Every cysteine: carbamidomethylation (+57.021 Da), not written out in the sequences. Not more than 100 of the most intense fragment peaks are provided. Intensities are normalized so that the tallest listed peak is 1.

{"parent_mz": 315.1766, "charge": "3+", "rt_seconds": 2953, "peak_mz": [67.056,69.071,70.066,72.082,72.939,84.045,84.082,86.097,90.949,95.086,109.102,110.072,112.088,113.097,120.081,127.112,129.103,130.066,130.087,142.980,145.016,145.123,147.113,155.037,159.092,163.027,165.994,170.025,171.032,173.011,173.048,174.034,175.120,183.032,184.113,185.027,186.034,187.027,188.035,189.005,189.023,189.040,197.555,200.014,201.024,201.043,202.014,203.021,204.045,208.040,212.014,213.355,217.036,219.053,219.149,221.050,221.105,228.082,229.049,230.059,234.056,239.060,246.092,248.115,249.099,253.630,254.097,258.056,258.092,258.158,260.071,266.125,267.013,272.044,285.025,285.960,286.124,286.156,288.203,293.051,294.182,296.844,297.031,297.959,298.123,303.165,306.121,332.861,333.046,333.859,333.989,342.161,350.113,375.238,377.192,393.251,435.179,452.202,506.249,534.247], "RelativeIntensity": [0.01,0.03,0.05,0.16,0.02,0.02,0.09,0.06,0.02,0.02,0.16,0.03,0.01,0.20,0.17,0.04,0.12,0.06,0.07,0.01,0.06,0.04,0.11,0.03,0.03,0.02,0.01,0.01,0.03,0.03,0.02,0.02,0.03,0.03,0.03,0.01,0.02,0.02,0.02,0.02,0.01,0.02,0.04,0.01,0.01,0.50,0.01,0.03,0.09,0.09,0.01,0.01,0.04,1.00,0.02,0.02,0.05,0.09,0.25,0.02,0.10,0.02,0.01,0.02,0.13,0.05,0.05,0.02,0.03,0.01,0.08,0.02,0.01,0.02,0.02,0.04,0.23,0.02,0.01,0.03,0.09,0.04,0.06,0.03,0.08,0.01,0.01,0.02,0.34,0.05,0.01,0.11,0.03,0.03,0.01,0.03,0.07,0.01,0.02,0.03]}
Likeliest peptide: QHWVVFK, 98%
Molecular formula: C47H66N12O9
Matched intensity: 20%
Cleavages seen: 5 of 6
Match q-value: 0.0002
Protein match: Fermitin family homolog 3 (FERMT3, Q86UX7)
Species: Homo sapiens
Measured neutral mass: 942.508 Da
Assignments: 120.081 Imm-F | 72.082 Imm-V | 249.099 b_2-NH3 | 129.103 y_1-H2O | 147.113 y_1 | 294.182 y_2 | 84.082 Imm-K-NH3 | 435.179 b_3-NH3 | 130.087 y_1-NH3 | 393.251 y_3 | 110.072 Imm-H | 159.092 Imm-W | 534.247 b_4-NH3 | 375.238 y_3-H2O | 266.125 b_2 | 84.045 Imm-Q-NH3 | 248.115 b_2-H2O | 452.202 b_3

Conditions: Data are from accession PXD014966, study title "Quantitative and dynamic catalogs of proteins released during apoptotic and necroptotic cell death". Taxonomy: Homo sapiens. Sample conditions: time: 7 h; method: label-free. The sample was digested using trypsin. Fragmentation: HCD.